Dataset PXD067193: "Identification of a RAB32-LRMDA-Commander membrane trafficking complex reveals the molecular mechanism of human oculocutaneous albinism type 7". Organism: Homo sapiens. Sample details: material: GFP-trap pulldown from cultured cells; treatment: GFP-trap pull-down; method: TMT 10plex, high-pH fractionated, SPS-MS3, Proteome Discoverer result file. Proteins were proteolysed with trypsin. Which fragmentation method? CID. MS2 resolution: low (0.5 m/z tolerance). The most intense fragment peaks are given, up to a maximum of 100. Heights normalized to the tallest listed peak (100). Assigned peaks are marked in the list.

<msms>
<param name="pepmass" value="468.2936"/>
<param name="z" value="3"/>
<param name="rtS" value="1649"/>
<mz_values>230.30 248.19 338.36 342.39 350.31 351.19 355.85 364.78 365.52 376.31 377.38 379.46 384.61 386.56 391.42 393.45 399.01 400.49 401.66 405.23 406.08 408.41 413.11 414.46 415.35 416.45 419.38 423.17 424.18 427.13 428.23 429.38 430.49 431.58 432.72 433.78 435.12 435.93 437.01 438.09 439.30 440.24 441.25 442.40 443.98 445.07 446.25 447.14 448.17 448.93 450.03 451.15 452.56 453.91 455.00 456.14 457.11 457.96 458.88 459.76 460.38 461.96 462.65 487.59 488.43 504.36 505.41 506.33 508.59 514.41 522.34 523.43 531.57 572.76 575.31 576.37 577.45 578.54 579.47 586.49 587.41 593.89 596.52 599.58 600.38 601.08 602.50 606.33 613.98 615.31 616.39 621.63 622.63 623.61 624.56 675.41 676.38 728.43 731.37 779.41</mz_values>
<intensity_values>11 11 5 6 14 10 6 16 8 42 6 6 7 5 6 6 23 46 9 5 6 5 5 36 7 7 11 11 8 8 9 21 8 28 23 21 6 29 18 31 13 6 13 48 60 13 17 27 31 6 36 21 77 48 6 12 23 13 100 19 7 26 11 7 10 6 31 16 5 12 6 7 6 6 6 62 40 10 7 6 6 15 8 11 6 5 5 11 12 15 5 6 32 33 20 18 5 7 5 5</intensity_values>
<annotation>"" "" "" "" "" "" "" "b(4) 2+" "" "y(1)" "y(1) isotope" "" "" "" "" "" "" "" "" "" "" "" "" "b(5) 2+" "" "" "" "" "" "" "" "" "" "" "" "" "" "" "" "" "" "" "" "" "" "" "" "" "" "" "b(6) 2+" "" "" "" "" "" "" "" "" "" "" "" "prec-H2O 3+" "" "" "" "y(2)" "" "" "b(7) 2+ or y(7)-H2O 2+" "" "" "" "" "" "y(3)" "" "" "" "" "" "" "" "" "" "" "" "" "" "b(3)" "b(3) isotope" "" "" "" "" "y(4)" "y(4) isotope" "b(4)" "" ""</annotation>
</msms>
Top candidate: K[TMT6plex]QEIVAEK[TMT6plex]
Match confidence: medium, 80%
Alternatives: [TMT6plex]-KQEIVAEK[TMT6plex] (very low, 5%)
The peaks do not settle the modification site.
Source protein: Coronin-1C (CORO1C, Q9ULV4)
Organism: Homo sapiens
Neutral mass: 1401.859 Da